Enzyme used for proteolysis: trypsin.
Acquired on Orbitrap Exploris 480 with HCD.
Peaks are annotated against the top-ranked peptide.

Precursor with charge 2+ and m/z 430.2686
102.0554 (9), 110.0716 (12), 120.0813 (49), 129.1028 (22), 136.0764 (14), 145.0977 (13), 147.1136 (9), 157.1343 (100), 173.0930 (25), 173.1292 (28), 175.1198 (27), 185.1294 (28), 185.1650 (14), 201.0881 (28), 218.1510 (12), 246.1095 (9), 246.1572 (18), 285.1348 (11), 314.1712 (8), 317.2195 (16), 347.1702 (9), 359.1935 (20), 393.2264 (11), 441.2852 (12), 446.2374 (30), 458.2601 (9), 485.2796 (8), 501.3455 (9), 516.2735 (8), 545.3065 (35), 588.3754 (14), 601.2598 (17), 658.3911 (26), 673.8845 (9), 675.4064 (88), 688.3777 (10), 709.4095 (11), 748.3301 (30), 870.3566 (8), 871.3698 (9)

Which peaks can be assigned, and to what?
147.1136 y1 +K; 218.1510 y2 +A; 317.2195 y3 +V; 501.3455 y5 +AI; 588.3754 y6 +S; 675.4064 y7 +S; 185.1294 b2 +AL; 359.1935 b4 +SS; 129.1028 y1-H2O; 157.1343 a2; 246.1095 internal SSA

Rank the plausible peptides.
ALSSAIVAK (confident, 99%)
Apparently also in the isolation window: AEIVVGDR, charge 2, m/z 429.74; its peaks: 175.1198 y1; 201.0881 b2; 314.1712 b3; 347.1702 y3; 446.2374 y4; 545.3065 y5; 658.3911 y6